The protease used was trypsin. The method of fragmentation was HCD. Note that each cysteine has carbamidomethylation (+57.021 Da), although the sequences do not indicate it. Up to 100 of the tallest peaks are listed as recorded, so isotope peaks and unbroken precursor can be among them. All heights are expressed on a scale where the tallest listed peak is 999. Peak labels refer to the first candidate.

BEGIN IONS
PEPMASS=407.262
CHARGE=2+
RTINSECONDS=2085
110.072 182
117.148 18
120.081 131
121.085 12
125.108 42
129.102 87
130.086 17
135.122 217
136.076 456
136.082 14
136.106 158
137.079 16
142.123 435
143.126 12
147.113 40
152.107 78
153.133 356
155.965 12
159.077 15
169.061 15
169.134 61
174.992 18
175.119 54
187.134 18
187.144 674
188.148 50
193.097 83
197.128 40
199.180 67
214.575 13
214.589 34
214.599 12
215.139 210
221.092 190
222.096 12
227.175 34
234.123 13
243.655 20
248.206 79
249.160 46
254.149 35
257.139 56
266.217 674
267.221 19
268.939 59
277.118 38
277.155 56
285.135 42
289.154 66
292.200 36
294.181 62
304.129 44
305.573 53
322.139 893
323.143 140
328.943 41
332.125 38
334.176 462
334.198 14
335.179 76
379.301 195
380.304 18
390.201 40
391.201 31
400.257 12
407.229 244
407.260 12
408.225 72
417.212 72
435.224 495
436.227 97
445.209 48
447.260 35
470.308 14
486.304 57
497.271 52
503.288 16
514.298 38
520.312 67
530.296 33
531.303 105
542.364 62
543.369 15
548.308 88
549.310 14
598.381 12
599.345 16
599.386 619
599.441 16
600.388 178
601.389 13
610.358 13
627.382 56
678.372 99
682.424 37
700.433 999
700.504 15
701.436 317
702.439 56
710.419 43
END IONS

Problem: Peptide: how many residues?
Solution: 7 residues in total.

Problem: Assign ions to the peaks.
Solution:
700.433 → y6+
322.139 → internal-TGY
187.144 → a2+
266.217 → y2+
599.386 → y5+
435.224 → b4+
334.176 → internal-GYI
136.076 → immonium Y
153.133 → y1+
701.436 → y6+ isotope
407.229 → a4+
135.122 → y1-H2O+
215.139 → b2+
379.301 → y3+
221.092 → internal-GY
600.388 → y5+ isotope
136.106 → y1-NH3+
323.143 → internal-TGY isotope
436.227 → b4+ isotope
548.308 → b5+
193.097 → internal-GY-CO
248.206 → y2-H2O+
335.179 → internal-GYI isotope
417.212 → b4-H2O+
520.312 → a5+
199.180 → internal-II-CO
542.364 → y4+
702.439 → y6+ 2nd isotope
277.155 → internal-YI
188.148 → a2+ isotope
249.160 → internal-YI-CO
304.129 → internal-TGY-H2O
197.128 → b2-H2O+
682.424 → y6-H2O+
447.260 → internal-GYII
254.149 → b3-H2O+
227.175 → internal-II
530.296 → b5-H2O+
267.221 → y2+ isotope
380.304 → y3+ isotope
137.079 → immonium Y isotope
159.077 → internal-TG
543.369 → y4+ isotope
549.310 → b5+ isotope
601.389 → y5+ 2nd isotope
407.260 → prec++
222.096 → internal-GY isotope

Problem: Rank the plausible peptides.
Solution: ITGYIIK[Label:13C(6)]
Confidence: 0.99

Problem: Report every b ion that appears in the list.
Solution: b2, b4 and b5.